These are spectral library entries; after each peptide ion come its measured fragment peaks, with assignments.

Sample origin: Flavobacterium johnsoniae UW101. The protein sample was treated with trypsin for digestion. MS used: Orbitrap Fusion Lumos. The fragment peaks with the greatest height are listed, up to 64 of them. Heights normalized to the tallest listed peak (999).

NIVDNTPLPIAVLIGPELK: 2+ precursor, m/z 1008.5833
BEGIN PEAKS
200.14; 999 = a(2)+,
543.31; 719 = y(5)+,
228.13; 599 = b(2)+,
1149.72; 535 = y(11)+,
542.18; 449,
656.39; 308 = y(6)+,
1360.86; 303 = y(13)+ isotope,
769.48; 290 = y(7)+,
355.17; 280,
1359.85; 275 = y(13)+,
282.18; 262 = PIA internal,
494.33; 251 = PIAVL internal,
486.29; 238 = y(4)+,
591.38; 236 = PLPIAV internal,
381.25; 231 = PIAV internal,
331.12; 216 = DNT internal,
939.58; 211 = y(9)+,
525.16; 201,
284.12; 184 = GPE internal,
704.47; 161,
780.29; 153,
492.31; 151 = PLPIA internal,
256.14; 149,
284.14; 144,
327.20; 142 = b(3)+,
183.15; 120 = PL-CO internal,
607.42; 120 = PIAVLI internal,
639.23; 119,
216.10; 116 = NT internal,
896.35; 103,
211.14; 93 = PL internal,
808.28; 91,
183.11; 90,
868.55; 89 = y(8)+,
380.81; 83,
1690.98; 78,
353.25; 74,
539.14; 72,
825.30; 71,
340.18; 70 = PEL internal,
260.20; 68 = y(2)+,
310.18; 68 = b(3)-NH3+,
319.54; 66,
442.23; 65 = b(4)+,
243.13; 65 = EL internal,
230.08; 64 = DN internal,
393.28; 64,
363.69; 64,
657.32; 62 = b(6)+,
719.52; 61,
278.50; 59,
316.47; 58,
583.96; 56,
229.61; 50,
224.94; 50,
172.75; 49,
162.75; 47
END PEAKS
Posterior probability: 0.99

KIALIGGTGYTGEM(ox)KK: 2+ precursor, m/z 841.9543
BEGIN PEAKS
1080.52; 999 = y(11)-CH4SO+,
1144.52; 670 = y(11)+,
197.16; 607,
1193.61; 505 = y(12)-CH4SO+,
511.39; 323 = a(5)+,
1257.60; 321 = y(12)+,
398.31; 289 = a(4)+,
185.13; 278,
426.31; 275 = b(4)+,
1377.72; 270 = y(14)-CH4SO+,
508.27; 267,
1023.50; 265 = y(10)-CH4SO+,
298.21; 174 = IAL internal,
645.35; 174 = y(6)-CH4SO+,
539.39; 174 = b(5)+,
810.45; 166 = prec-CH4SO++ isotope,
214.19; 165 = a(2)+,
313.22; 163 = b(3)+,
285.23; 159 = a(3)+,
1062.52; 155,
175.12; 150,
1306.69; 148 = y(13)-CH4SO+,
1441.71; 147 = y(14)+,
544.31; 141 = y(5)-CH4SO+,
358.24; 139 = y(3)-CH4SO+,
1087.50; 137 = y(10)+,
327.27; 136,
422.24; 131 = y(3)+,
157.13; 127,
1370.69; 125 = y(13)+,
1126.52; 124 = y(11)-H2O+,
929.43; 118 = y(8)+,
242.19; 117 = b(2)+,
286.15; 115,
865.45; 114,
155.12; 101,
374.21; 101,
199.18; 101,
1175.59; 95,
809.96; 95 = prec-CH4SO++,
472.28; 94,
248.16; 86,
296.19; 86 = b(3)-NH3+,
224.17; 81 = b(2)-H2O+,
920.71; 79,
212.14; 78,
468.20; 75,
215.64; 73,
339.16; 70,
315.21; 69,
695.30; 68,
295.21; 68 = b(3)-H2O+,
233.13; 67,
226.78; 66,
147.11; 63 = y(1)+,
185.72; 56,
205.10; 56,
179.26; 55,
190.91; 48,
147.02; 47
END PEAKS
Posterior probability: 0.99